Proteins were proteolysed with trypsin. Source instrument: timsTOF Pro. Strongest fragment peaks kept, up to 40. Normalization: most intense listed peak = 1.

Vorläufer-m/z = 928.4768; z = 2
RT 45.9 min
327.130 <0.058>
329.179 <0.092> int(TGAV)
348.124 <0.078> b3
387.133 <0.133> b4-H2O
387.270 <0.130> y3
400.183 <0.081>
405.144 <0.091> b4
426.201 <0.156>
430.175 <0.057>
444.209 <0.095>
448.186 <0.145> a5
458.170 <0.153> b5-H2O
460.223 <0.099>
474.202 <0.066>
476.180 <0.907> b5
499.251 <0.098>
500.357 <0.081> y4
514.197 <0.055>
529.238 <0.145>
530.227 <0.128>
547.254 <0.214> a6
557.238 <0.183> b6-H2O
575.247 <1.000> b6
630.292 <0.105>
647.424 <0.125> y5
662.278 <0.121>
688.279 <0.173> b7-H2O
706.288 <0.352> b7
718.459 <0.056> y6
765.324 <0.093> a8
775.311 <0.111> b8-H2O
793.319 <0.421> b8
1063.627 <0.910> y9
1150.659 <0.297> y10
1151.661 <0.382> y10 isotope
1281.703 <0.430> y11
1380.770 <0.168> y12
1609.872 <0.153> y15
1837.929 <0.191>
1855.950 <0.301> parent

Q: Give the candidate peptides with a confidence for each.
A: DMTGAVMSPFTAFLVLR
Probability: 99%